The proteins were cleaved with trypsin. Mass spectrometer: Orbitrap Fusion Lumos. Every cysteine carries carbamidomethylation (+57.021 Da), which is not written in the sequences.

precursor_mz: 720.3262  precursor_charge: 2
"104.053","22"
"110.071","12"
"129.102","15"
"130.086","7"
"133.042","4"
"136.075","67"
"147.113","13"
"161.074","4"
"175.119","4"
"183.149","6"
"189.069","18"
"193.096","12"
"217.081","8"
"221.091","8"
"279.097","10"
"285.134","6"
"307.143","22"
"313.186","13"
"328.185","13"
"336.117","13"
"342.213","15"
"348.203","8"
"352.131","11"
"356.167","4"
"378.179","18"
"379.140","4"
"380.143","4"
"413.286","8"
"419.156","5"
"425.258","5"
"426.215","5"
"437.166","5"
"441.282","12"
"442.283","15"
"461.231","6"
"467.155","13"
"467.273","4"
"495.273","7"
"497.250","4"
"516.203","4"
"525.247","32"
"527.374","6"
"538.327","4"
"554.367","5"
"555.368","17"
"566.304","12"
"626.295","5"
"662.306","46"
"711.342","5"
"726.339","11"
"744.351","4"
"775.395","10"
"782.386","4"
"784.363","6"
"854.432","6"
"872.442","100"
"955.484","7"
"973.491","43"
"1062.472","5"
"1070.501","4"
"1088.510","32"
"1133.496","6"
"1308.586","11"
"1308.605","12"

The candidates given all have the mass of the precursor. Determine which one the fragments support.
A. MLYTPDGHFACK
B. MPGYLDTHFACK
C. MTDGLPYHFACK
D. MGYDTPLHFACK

Choose D, MGYDTPLHFACK. A count of matched b and y ions gives 8 for A, 8 for B, 8 for C and 16 for D.

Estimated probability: 99%
Explained peaks: Imm-M = 104.05; Imm-H = 110.07; y1-18 = 129.10; y1-17 = 130.09; Imm-C(cam) = 133.04; Imm-Y = 136.08; y1 = 147.11; a2 = 161.07; b2 = 189.07; internal GY-28 = 193.10; internal DT = 217.08; internal GY = 221.09; internal YD = 279.10; internal HF = 285.13; y2 = 307.14; internal GYD = 336.12; internal PLH = 348.20; b3 = 352.13; y3 = 378.18; internal FAC = 379.14; internal YDT = 380.14; internal GYDT = 437.17; b4 = 467.16; internal PLHF = 495.27; internal HFAC = 516.20; y4 = 525.25; internal PLHFA = 566.30; y10(2+) = 626.30; y5 = 662.31; internal PLHFAC = 726.34; y6 = 775.40; y7 = 872.44; y8-18 = 955.48; y8 = 973.49; b9 = 1062.47; y9-18 = 1070.50; y9 = 1088.51; b10 = 1133.50; y11 = 1308.61